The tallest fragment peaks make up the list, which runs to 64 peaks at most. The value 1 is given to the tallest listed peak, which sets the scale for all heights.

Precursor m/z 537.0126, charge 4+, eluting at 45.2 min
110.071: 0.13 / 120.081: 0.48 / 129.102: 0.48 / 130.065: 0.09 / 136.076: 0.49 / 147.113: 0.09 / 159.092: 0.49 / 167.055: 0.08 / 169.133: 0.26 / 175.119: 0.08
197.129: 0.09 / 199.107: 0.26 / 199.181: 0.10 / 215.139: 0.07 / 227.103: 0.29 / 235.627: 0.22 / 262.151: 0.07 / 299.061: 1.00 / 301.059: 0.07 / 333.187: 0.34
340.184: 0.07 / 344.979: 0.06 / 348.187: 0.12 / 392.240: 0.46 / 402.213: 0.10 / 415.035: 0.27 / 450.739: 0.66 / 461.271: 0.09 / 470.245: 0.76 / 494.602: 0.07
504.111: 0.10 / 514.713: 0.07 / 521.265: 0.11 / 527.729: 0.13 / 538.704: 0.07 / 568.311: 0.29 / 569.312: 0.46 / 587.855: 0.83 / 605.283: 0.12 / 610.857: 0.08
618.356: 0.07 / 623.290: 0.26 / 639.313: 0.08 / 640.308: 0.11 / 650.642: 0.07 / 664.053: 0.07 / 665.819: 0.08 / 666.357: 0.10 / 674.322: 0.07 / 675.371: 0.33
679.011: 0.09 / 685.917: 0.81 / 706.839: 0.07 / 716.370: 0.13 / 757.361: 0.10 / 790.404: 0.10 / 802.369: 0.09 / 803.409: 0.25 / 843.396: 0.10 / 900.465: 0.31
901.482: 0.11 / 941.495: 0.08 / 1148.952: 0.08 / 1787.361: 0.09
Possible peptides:
- PELM(ox)AEKDSLDPSFVHASR [almost certain]
Modified residues: oxidation on M4; Calculated mass: 2144.0208 Da; Precursor error: +0.2 ppm; Share of listed intensity explained: 37%; Bonds covered: 11 of 18; Protein's organism: Homo sapiens; Neutral mass: 2144.021 Da; Stretches of unproven order: P1-E2, M4-K7, D8-D11
Peak assignments: y1 175.119, y2 262.151, y3 333.187, y4 470.245, y4^2 235.627, y5 569.312, y6 716.370, y7 803.409, y7^2 402.213, y8 900.465, y8^2 450.739, y12^2 665.819, y17^3 640.308, b2 227.103, b3 340.184, b11^2 623.290, a2 199.107, imm H 110.071, imm F 120.081

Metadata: The biological source of the sample is Homo sapiens. For these spectra the fragmentation method was HCD.